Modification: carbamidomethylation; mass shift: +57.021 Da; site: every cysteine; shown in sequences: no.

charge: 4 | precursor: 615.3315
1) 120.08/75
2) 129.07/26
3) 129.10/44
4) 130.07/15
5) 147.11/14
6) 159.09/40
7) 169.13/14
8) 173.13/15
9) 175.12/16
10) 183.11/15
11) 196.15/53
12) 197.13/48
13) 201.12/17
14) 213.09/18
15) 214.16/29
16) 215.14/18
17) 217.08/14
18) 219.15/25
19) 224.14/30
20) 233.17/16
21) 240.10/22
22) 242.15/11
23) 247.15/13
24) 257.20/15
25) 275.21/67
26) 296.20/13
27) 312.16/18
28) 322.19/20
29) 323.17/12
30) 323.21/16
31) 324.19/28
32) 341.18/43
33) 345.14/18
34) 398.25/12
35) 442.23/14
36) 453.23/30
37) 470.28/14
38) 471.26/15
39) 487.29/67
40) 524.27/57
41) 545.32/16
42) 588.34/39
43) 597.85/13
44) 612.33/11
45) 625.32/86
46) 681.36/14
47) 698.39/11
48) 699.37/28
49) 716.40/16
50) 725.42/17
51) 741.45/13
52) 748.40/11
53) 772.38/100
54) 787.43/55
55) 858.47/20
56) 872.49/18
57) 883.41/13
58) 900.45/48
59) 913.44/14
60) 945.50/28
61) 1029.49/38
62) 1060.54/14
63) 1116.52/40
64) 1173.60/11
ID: QIVFLQRPVMWN(+0.98)SAAQTPDKK, high, 90% or QIVFLQ(+0.98)RPVMWNSAAQTPDKK, very low, 10%
These differ only in where the modification sits.
Mods: deamidation on N12
Monoisotopic mass: 2457.2839 Da
Precursor error: +5.3 ppm
Matched intensity: 46%
Observed mass: 2457.297 Da
Stretches of unproven order: Q1-I2, V3-W11, P18-D19
Peak identities (best match):
120.08: imm(F)
129.10: y1-H2O
147.11: y1
159.09: imm(W)
214.16: a2
224.14: b2-H2O
242.15: b2
257.20: y2-H2O
275.21: y2
323.21: b3-H2O
324.19: b3-NH3
341.18: PDK internal
345.14: N(+0.98)SAA internal
398.25: LQR internal
442.23: TPDK internal
470.28: b4-H2O
471.26: b4-NH3
487.29: y4
545.32: FLQR internal
588.34: y5
597.85: b10-H2O++
699.37: y6-NH3
716.40: y6
748.40: b12-H2O++
787.43: y7
858.47: y8
945.50: y9
1060.54: y10

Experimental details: Sample organism: Homo sapiens. Digestion: trypsin. The spectra were recorded with HCD fragmentation.